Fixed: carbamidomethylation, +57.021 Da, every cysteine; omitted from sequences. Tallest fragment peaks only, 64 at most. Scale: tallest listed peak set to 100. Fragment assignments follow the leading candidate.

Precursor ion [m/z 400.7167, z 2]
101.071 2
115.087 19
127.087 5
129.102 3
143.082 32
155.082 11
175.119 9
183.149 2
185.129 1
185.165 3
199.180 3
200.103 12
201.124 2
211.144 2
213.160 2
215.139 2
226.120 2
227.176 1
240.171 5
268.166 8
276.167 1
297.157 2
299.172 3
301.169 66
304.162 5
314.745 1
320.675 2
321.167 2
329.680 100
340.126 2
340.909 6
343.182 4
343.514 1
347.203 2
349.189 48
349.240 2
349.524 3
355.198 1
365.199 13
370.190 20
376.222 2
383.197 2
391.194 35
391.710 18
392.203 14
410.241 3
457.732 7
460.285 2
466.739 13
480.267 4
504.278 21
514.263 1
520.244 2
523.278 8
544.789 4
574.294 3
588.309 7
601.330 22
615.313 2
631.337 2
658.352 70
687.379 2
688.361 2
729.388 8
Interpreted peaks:
115.087  a2
127.087  GP-CO internal
143.082  b2
155.082  GP internal
175.119  y1
183.149  PI-CO internal
200.103  b3
201.124  IS internal
211.144  PI internal
226.120  AGP internal
268.166  GPI internal
297.157  b4
301.169  y5++
304.162  y2
320.675  y6-H2O++
321.167  y6-NH3++
329.680  y6++
355.198  GPIS internal
365.199  y7++
391.194  y3
391.710  precursor-H2O++
392.203  precursor-NH3++
410.241  b5
504.278  y4
601.330  y5
658.352  y6
729.388  y7
Peptide matches:
1. AAGPISER [99%]
Elemental formula: C33H57N11O12 | Theoretical neutral mass: 799.4188 Da | Mass error: +0.0 ppm | Explained intensity: 73% | Measured neutral mass: 799.419 Da

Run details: Conditions of this sample: run type: standard. MS2 fragmentation method: HCD. Source: synthetic peptides.